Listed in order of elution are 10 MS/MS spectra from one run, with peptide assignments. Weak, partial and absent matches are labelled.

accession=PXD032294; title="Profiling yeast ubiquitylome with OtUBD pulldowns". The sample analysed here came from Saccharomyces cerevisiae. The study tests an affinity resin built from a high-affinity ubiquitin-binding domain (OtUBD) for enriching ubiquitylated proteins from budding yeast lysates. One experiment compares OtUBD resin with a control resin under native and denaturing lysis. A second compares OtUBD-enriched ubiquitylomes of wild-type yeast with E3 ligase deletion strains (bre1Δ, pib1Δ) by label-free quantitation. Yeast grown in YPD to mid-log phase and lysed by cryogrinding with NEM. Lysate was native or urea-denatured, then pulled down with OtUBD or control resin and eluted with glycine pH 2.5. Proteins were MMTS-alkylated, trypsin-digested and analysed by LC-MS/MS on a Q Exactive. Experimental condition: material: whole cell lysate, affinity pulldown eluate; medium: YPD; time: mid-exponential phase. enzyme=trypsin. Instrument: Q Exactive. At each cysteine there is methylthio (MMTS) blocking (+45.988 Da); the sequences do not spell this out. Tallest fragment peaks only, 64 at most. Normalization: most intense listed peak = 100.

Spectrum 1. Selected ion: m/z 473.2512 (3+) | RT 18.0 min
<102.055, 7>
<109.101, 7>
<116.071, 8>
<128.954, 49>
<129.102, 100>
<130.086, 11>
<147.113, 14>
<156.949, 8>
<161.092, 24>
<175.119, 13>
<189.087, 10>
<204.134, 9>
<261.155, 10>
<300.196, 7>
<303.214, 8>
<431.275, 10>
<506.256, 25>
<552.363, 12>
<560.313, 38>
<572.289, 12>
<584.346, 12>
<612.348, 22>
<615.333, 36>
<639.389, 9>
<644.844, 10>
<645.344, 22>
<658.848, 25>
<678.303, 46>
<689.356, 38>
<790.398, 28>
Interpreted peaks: 147.113 [y1 +K], 204.134 [y2 +G], 261.155 [y3 +G], 506.256 [y6 +SSA], 678.303 [y8 +GD], 615.333 [y13^2], 658.848 [y14^2 +S], 189.087 [b2 +TS], 612.348 [b6], 129.102 [y1-H2O], 130.086 [y1-NH3], 161.092 [a2], 584.346 [a6]
Ranked matches:
#1 TSGRPIKGDSSAGGK (confidence 99%)
PTMs: none
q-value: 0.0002

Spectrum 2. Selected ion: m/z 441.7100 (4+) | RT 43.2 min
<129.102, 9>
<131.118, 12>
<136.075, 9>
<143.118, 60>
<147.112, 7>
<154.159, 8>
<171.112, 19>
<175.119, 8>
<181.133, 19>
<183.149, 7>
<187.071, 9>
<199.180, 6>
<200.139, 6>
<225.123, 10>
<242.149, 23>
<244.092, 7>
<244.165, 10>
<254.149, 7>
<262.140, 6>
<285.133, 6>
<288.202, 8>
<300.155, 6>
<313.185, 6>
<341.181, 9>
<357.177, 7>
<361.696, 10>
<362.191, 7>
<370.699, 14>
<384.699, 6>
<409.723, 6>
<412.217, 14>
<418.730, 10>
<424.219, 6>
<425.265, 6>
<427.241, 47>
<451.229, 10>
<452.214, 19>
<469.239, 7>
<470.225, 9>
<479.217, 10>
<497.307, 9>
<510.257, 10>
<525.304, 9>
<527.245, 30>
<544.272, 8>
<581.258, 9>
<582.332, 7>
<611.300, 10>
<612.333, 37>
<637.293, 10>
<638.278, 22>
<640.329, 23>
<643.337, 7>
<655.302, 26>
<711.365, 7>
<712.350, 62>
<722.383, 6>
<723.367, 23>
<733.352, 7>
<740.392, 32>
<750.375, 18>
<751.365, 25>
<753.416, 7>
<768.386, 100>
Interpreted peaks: 175.119 [y1 +R], 288.202 [y2 +I], 425.265 [y3 +H], 285.133 [b2 +HF], 479.217 [b4 +GH], 136.075 [immonium Y]
Ranked matches:
#1 HFGHLM(ox)HYGNEHIR (confidence 90%)
PTMs: oxidation on M6
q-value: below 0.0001

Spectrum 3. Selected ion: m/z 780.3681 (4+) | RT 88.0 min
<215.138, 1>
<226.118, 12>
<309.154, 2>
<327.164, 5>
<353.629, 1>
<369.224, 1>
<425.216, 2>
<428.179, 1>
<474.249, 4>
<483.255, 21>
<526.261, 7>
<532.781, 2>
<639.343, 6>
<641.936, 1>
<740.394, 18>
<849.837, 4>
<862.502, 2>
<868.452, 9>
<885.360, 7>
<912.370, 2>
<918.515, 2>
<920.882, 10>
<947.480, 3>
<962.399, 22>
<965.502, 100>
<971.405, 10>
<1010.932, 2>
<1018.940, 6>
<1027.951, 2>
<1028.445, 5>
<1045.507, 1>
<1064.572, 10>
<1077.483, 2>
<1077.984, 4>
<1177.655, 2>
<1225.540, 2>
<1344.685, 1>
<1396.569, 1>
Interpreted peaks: 425.216 [y3 +YSR], 526.261 [y4 +T], 639.343 [y5 +L], 740.394 [y6 +T], 868.452 [y7 +Q], 965.502 [y8 +P], 483.255 [y8^2], 1064.572 [y9 +V], 1177.655 [y10 +I], 1225.540 [b11], 849.837 [b15^2], 885.360 [b16^2 +A], 920.882 [b17^2 +A], 971.405 [b18^2 +T], 1027.951 [b19^2 +I], 1077.483 [b20^2 +V], 474.249 [y8-H2O^2], 428.179 [b4-NH3], 912.370 [b17-NH3^2], 962.399 [b18-H2O^2], 1018.940 [b19-H2O^2], 215.138 [internal-TI], 226.118 [internal-PQ], 309.154 [internal-PQT-H2O], 327.164 [internal-PQT], 1028.445 [b19^2+i], 1077.984 [b20^2+i]
Ranked matches:
#1 DSNKPHKDSTDQDDDAATIVPQTLTYSR (confidence 90%)
PTMs: none
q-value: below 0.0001

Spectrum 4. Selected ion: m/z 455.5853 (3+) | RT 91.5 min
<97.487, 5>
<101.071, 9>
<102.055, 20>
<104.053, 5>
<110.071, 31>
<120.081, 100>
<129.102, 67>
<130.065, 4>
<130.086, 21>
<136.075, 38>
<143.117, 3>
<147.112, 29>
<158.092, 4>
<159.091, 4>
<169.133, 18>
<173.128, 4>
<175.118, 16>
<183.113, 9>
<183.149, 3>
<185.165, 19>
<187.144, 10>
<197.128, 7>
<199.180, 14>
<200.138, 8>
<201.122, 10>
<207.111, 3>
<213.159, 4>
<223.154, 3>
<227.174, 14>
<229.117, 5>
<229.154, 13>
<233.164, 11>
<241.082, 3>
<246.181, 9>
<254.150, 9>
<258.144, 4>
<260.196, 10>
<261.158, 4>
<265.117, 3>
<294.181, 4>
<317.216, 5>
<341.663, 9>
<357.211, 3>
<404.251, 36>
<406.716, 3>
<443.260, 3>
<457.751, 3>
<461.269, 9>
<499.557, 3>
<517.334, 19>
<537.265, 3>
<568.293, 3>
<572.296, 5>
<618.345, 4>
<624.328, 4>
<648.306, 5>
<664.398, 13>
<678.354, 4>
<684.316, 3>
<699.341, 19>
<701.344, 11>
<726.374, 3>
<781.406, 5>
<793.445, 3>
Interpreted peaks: 147.112 [y1 +K], 246.181 [y2 +V], 317.216 [y3 +A], 404.251 [y4 +S], 517.334 [y5 +L], 664.398 [y6 +F], 793.445 [y7 +E], 357.211 [b3 +KID], 572.296 [b5 +SQ], 701.344 [b6 +E], 129.102 [y1-H2O], 130.086 [y1-NH3], 229.154 [y2-NH3], 684.316 [b6-NH3], 258.144 [internal-SAV], 101.071 [immonium Q], 102.055 [immonium E], 120.081 [immonium F]
Ranked matches:
#1 KIDSQEFLSAVK (confidence 99%)
PTMs: none
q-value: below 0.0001

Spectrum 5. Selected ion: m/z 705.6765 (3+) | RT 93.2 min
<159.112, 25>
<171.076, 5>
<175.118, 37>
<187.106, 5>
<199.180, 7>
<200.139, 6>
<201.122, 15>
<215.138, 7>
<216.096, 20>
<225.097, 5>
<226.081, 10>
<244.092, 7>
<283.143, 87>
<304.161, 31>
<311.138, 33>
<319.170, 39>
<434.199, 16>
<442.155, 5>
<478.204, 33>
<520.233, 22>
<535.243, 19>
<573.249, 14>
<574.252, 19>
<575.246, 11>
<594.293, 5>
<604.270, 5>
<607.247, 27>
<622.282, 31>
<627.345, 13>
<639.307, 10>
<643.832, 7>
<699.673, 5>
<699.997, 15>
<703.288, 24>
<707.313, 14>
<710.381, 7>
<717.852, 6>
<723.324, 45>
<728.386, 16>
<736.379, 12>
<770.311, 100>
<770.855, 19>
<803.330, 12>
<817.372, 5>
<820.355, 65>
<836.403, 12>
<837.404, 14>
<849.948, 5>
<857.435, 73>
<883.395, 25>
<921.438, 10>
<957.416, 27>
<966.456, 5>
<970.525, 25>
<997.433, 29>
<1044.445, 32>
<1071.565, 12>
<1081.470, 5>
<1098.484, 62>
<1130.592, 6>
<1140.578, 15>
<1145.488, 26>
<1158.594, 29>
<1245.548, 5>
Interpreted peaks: 175.118 [y1 +R], 304.161 [y2 +E], 520.233 [y4 +SE], 820.355 [y6 +NW], 957.416 [y7 +H], 1044.445 [y8 +S], 1145.488 [y9 +T], 573.249 [y9^2], 627.345 [b5], 728.386 [b6 +T], 857.435 [b7 +E], 970.525 [b8 +L], 1071.565 [b9 +T], 1158.594 [b10 +S], 803.330 [y6-NH3], 710.381 [b6-H2O], 1140.578 [b10-H2O], 699.673 [precursor-H2O^3], 699.997 [precursor-NH3^3]
Ranked matches:
#1 RVELETELTSHNWSEER (confidence 99%)
PTMs: none
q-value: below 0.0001

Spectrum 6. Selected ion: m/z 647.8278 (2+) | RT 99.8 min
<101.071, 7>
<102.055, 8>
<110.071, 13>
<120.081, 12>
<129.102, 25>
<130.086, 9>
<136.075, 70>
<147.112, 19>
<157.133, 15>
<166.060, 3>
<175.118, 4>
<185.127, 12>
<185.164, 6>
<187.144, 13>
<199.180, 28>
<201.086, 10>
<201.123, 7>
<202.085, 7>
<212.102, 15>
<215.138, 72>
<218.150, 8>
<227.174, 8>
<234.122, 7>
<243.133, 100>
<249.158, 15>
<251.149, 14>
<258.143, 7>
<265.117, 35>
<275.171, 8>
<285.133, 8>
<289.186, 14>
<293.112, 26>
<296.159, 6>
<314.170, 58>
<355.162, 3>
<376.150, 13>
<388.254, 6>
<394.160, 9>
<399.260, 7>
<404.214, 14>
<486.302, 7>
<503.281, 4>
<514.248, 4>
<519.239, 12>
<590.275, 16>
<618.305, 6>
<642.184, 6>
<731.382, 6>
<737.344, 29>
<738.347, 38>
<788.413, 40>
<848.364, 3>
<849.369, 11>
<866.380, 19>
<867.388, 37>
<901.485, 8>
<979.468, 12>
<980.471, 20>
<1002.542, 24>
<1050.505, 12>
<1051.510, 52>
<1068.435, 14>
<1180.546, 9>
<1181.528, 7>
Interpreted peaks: 147.112 [y1 +K], 275.171 [y2 +Q], 388.254 [y3 +L], 503.281 [y4 +D], 618.305 [y5 +D], 788.413 [y7 +GL], 1002.542 [y9 +TL], 293.112 [b2 +YE], 394.160 [b3 +T], 129.102 [y1-H2O], 130.086 [y1-NH3], 258.143 [y2-NH3], 376.150 [b3-H2O], 265.117 [a2], 101.071 [immonium Q], 102.055 [immonium E], 136.075 [immonium Y]
Ranked matches:
#1 YETLGLDDLQK (confidence 99%)
PTMs: none
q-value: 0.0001

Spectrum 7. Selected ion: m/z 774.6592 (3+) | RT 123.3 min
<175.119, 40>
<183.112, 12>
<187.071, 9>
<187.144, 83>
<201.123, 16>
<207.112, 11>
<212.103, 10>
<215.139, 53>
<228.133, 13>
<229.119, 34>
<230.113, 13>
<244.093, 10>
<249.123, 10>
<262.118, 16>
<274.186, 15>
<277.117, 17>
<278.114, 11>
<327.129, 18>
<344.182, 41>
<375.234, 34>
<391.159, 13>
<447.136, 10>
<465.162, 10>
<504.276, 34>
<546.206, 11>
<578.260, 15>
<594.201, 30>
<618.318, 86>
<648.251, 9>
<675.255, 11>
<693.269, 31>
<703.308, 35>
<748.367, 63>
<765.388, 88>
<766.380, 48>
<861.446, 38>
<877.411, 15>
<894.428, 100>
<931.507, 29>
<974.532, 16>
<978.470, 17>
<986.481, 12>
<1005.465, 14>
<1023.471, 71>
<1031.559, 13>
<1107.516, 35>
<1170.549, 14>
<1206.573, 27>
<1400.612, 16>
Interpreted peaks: 175.119 [y1 +R], 274.186 [y2 +V], 375.234 [y3 +T], 504.276 [y4 +E], 618.318 [y5 +N], 765.388 [y6 +F], 894.428 [y7 +E], 1023.471 [y8 +E], 1170.549 [y9 +F], 465.162 [b4], 594.201 [b5 +E], 693.269 [b6 +V], 748.367 [y6-NH3], 877.411 [y7-NH3], 1005.465 [y8-H2O], 675.255 [b6-H2O], 207.112 [a2], 183.112 [internal-VT-H2O], 201.123 [internal-VT], 212.103 [internal-TQ-H2O], 229.119 [internal-EV], 230.113 [internal-TQ], 244.093 [internal-QD], 249.123 [internal-FE-CO], 262.118 [internal-FN], 277.117 [internal-FE], 391.159 [internal-EFN], 447.136 [internal-SDDE]
Ranked matches:
#1 FSDDEVTQDDFEEFNETVR (confidence 99%)
PTMs: none
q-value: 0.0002

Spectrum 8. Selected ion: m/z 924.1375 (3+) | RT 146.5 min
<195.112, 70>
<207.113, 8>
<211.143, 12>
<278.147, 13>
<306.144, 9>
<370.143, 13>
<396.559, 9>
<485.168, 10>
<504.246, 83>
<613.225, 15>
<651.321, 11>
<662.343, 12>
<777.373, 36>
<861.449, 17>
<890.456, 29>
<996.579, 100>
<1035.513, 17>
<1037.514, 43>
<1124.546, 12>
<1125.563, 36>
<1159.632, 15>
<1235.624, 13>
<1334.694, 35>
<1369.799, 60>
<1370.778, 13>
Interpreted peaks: 662.343 [y6], 777.373 [y7 +D], 890.456 [y8 +I], 1334.694 [y12]
Ranked matches:
#1 KIDKIDANYFNNPSLFIDLSGETR (confidence 60%)
#2 anything else (confidence 40%)

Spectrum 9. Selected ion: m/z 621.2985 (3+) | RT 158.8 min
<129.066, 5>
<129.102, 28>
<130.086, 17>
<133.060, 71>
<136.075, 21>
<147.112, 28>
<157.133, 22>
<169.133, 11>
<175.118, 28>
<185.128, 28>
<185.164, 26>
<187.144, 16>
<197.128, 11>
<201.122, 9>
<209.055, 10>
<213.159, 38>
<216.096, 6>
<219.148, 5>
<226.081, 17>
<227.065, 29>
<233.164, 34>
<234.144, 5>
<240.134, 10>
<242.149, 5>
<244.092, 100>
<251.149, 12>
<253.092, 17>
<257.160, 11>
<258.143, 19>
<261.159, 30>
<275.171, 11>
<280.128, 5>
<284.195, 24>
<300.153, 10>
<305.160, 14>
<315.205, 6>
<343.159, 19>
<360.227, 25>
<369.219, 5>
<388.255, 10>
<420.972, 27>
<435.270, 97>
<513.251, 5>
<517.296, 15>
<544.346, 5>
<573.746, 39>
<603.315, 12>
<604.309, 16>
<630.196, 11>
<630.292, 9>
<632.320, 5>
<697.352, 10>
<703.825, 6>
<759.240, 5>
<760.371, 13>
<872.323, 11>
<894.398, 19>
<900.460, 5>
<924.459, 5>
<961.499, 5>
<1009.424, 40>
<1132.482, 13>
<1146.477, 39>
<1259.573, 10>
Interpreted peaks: 147.112 [y1 +K], 275.171 [y2 +Q], 388.255 [y3 +L], 517.296 [y4 +E], 632.320 [y5 +D], 894.398 [y7 +CL], 1009.424 [y8 +D], 1146.477 [y9 +H], 573.746 [y9^2], 1259.573 [y10 +I], 630.292 [y10^2], 703.825 [y11^2 +F], 760.371 [y12^2 +L], 244.092 [b2 +DQ], 343.159 [b3 +V], 603.315 [b5 +LF], 129.102 [y1-H2O], 130.086 [y1-NH3], 257.160 [y2-H2O], 258.143 [y2-NH3], 226.081 [b2-H2O], 227.065 [b2-NH3], 216.096 [a2], 360.227 [internal-VLF]
Ranked matches:
#1 DQVLFIHDCLDELQK (confidence 99%)
PTMs: only the fixed ones
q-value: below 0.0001

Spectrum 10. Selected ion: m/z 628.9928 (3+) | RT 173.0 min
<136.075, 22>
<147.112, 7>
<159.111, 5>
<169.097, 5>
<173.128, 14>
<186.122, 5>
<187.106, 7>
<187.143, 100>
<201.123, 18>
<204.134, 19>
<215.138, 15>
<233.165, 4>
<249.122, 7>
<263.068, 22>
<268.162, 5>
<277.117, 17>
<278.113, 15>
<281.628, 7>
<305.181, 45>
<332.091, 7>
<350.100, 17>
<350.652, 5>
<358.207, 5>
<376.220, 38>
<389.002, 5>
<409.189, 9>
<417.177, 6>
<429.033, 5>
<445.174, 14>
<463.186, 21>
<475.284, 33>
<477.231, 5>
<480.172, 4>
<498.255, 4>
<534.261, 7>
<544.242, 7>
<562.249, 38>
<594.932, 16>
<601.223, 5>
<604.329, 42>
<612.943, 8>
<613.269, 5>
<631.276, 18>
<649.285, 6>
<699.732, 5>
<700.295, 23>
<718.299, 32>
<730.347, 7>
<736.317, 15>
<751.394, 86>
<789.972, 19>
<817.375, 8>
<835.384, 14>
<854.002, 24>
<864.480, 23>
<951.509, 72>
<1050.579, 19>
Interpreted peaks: 147.112 [y1 +K], 204.134 [y2 +G], 305.181 [y3 +T], 376.220 [y4 +A], 475.284 [y5 +V], 604.329 [y6 +E], 751.394 [y7 +F], 864.480 [y8 +L], 951.509 [y9 +S], 1050.579 [y10 +V], 263.068 [b2 +M(ox)D], 350.100 [b3 +S], 463.186 [b4 +L], 562.249 [b5 +V], 649.285 [b6 +S], 736.317 [b7 +S], 835.384 [b8 +V], 186.122 [y2-H2O], 187.106 [y2-NH3], 358.207 [y4-H2O], 332.091 [b3-H2O], 445.174 [b4-H2O], 498.255 [b5-CH4SO], 544.242 [b5-H2O], 631.276 [b6-H2O], 718.299 [b7-H2O], 817.375 [b8-H2O], 534.261 [a5], 173.128 [internal-SL-CO], 201.123 [internal-SL], 249.122 [internal-FE-CO], 277.117 [internal-FE], 477.231 [internal-SLFE]
Ranked matches:
#1 M(ox)DSLVSSVVSLFEVATGK (confidence 99%)
PTMs: oxidation on M1
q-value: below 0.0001